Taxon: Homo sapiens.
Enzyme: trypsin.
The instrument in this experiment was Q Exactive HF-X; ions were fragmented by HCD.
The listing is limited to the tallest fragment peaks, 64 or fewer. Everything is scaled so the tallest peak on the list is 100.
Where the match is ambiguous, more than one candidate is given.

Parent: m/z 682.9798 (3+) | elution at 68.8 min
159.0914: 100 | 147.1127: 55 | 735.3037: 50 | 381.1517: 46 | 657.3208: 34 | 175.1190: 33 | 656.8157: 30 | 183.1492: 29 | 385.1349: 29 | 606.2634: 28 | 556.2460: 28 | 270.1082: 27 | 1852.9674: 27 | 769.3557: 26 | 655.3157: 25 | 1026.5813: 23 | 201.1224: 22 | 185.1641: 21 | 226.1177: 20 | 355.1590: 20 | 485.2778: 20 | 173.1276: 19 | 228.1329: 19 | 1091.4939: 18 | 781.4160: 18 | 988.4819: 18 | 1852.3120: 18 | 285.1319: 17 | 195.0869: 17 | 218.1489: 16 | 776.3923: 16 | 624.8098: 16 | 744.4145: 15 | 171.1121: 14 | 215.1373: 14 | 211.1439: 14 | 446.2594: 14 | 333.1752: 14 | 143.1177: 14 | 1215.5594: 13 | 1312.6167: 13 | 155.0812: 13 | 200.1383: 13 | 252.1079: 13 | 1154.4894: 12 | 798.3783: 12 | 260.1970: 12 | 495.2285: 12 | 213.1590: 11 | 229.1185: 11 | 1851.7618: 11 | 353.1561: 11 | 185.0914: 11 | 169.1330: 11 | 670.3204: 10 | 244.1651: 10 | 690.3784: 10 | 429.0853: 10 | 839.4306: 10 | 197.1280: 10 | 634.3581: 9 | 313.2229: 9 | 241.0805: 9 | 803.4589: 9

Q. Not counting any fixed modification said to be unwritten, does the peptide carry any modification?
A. Yes, it carries oxidation on M15.

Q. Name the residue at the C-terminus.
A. K (lysine).

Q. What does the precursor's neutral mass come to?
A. Neutral mass: 2045.918 Da; formula: (m/z − 1.00728) × 3.

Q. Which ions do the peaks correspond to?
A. 147.11: y1 +K | 260.20: y2 +I | 634.36: y5 +NM[Oxidation]L | 781.42: y6 +F | 1215.56: y10 | 1312.62: y11 +P | 656.82: y11^2 | 195.09: b2 +GH | 252.11: b3 +G | 381.15: b4 +E | 606.26: b6 +PQ | 735.30: b7 +E | 353.16: a4 | 270.11: int. PGD | 355.16: int. EPQ | 385.13: int. PGDD | 657.32: y11^2 isotope

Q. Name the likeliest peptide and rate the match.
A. GHGEPQEPGDDFFNM[Oxidation]LIK [secure, 99%]

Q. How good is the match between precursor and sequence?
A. The calculated m/z equals 682.9790; accordingly, the error equals +1.1 ppm.

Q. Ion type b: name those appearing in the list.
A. b2, b3, b4, b6 and b7.

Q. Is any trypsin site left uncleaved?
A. Missed cleavages: none.

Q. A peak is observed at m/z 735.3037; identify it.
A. It is b7 at m/z 735.3037: the first 7 residues (GHGEPQE), charge 1+.